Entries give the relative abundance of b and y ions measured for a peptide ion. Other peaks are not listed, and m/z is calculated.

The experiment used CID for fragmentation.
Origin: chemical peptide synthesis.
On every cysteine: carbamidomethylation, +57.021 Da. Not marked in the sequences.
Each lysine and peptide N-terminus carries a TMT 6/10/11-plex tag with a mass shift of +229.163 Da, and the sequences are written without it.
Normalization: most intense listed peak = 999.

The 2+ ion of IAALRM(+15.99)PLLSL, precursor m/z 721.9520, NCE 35
219.134 -> 10 y2
332.218 -> 20 y3
343.254 -> 210 b1
377.760 -> 80 b5^2
414.291 -> 120 b2
451.278 -> 90 b6^2
485.328 -> 130 b3
499.805 -> 40 b7^2
515.310 -> 30 y9^2
542.355 -> 230 y5
556.347 -> 330 b8^2
598.413 -> 240 b4
612.889 -> 799 b9^2
656.405 -> 999 b10^2
754.514 -> 130 b5
845.491 -> 60 y7
901.549 -> 100 b6
958.575 -> 80 y8
1029.613 -> 130 y9
1100.650 -> 370 y10
1111.686 -> 50 b8
1224.770 -> 100 b9

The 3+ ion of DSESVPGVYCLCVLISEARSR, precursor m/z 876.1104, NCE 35
245.148 -> 20 y4^2
262.151 -> 10 y2
345.197 -> 90 b1
409.728 -> 30 y7^2
418.252 -> 20 y3
432.229 -> 40 b2
466.270 -> 20 y8^2
489.289 -> 110 y4
515.804 -> 40 y9^2
561.272 -> 170 b3
595.819 -> 50 y10^2
618.332 -> 60 y5
648.304 -> 390 b4
652.361 -> 80 y11^2
705.364 -> 140 y6
732.377 -> 110 y12^2
747.372 -> 999 b5
813.908 -> 90 y13^2
818.448 -> 140 y7
844.425 -> 300 b6
863.442 -> 70 y14^2
891.953 -> 70 y15^2
901.446 -> 170 b7
931.532 -> 190 y8
940.479 -> 909 y16^2
990.014 -> 160 y17^2
1000.515 -> 330 b8
1030.600 -> 70 y9
1033.530 -> 400 y18^2
1098.051 -> 90 y19^2
1141.567 -> 639 y20^2
1163.578 -> 150 b9
1183.090 -> 60 b19^2
1190.631 -> 130 y10
1226.606 -> 220 b20^2
1303.715 -> 30 y11
1323.609 -> 50 b10
1436.693 -> 40 b11
1463.746 -> 10 y12
1596.724 -> 20 b12
1626.809 -> 10 y13
1695.792 -> 20 b13

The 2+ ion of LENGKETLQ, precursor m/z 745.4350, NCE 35
260.160 -> 10 y2
343.254 -> 80 b1
452.769 -> 10 y6^2
472.297 -> 140 b2
490.251 -> 20 y4
500.813 -> 130 b5^2
509.790 -> 10 y7^2
565.335 -> 400 b6^2
586.340 -> 90 b3
615.858 -> 549 b7^2
643.361 -> 20 b4
672.400 -> 999 b8^2
847.509 -> 40 y5
904.530 -> 90 y6
1000.619 -> 40 b5
1018.573 -> 180 y7
1129.662 -> 40 b6
1147.616 -> 160 y8
1230.709 -> 20 b7
1343.793 -> 20 b8

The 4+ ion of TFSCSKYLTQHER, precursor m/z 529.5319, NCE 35
175.119 -> 30 y1
221.114 -> 20 y3^2
304.162 -> 40 y2
331.218 -> 30 b1
335.667 -> 40 y5^2
392.209 -> 20 y6^2
435.249 -> 10 y8^3
441.220 -> 150 y3
464.260 -> 10 y9^3
473.741 -> 50 y7^2
478.286 -> 90 b2
546.614 -> 10 y11^3
565.318 -> 80 b3
569.279 -> 170 y4
585.323 -> 999 b6^2
595.637 -> 30 y12^3
604.655 -> 30 b11^3
647.670 -> 100 b12^3
652.370 -> 120 y8^2
666.855 -> 599 b7^2
670.327 -> 450 y5
695.886 -> 100 y9^2
723.397 -> 180 b8^2
725.349 -> 30 b4
773.921 -> 70 b9^2
775.901 -> 20 y10^2
783.411 -> 90 y6
837.950 -> 50 b10^2
946.474 -> 40 y7

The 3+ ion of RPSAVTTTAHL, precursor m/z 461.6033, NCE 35
269.161 -> 100 y2
321.200 -> 10 b4^2
340.198 -> 20 y3
370.734 -> 10 b5^2
386.271 -> 20 b1
407.227 -> 20 y8^2
421.258 -> 20 b6^2
441.246 -> 70 y4
450.743 -> 20 y9^2
471.782 -> 20 b7^2
522.306 -> 240 b8^2
542.293 -> 10 y5
557.825 -> 999 b9^2
626.354 -> 130 b10^2
643.341 -> 20 y6

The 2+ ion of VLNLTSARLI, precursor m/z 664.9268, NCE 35
245.186 -> 10 y2
329.239 -> 250 b1
401.287 -> 180 y3
442.323 -> 150 b2
472.324 -> 90 y4
500.811 -> 210 y9^2
542.837 -> 999 b8^2
556.366 -> 300 b3
559.356 -> 80 y5
599.379 -> 390 b9^2
660.404 -> 20 y6
669.450 -> 90 b4
770.497 -> 190 b5
773.488 -> 110 y7
857.529 -> 90 b6
887.531 -> 250 y8
928.567 -> 90 b7
1000.615 -> 440 y9